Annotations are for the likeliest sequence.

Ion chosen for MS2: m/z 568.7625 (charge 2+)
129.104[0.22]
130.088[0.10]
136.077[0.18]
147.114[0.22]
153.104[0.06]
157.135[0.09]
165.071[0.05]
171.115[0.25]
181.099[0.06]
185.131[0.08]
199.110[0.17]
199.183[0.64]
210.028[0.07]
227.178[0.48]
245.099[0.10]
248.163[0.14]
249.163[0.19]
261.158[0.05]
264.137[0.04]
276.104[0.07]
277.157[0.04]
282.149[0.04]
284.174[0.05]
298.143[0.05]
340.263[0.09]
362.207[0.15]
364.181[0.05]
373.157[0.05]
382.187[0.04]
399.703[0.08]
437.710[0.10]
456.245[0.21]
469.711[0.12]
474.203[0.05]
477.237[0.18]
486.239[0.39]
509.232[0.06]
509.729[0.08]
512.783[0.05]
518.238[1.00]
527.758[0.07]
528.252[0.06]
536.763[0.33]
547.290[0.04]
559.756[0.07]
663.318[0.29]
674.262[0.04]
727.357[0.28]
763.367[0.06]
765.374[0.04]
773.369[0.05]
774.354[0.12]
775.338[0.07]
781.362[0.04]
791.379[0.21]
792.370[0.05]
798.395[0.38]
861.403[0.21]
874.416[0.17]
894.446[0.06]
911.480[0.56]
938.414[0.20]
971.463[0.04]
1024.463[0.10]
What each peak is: y1 +K 147.114, y2 +T 248.163, y3 +N 362.207, y4 +D 477.237, y5 +W 663.318, y6 +Q 791.379, y7 +M(+15.99) 938.414, y7++ 469.711, y8++ +P 518.238, b2 +TP 199.110, b4 +M(+15.99)Q 474.203, y1-H2O 129.104, y1-NH3 130.088, y6-H2O 773.369, y6-NH3 774.354, y7-CH4SO 874.416, y7-CH4SO++ 437.710, y8-CH4SO 971.463, y8-CH4SO++ 486.239, y8-H2O++ 509.232, y8-NH3++ 509.729, b2-H2O 181.099, b3-CH4SO 282.149, a2 171.115, parent-CH4SO++ 536.763, parent-H2O++ 559.756, int PM(+15.99)Q 373.157
Matches:
#1 TPM(+15.99)QWDNTK, 0.99
PTMs: oxidation on M3; Formula: C48H73N13O17S; Calculated monoisotopic mass: 1135.4968 Da; Intensity explained: 50%; Backbone bonds with an ion: 8 of 8; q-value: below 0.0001; Residues whose order the peaks leave open: none

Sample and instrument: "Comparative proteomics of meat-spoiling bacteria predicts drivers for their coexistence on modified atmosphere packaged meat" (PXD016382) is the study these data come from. Proteolytic enzyme: trypsin. Note that the data were acquired on Q Exactive HF-X with HCD fragmentation.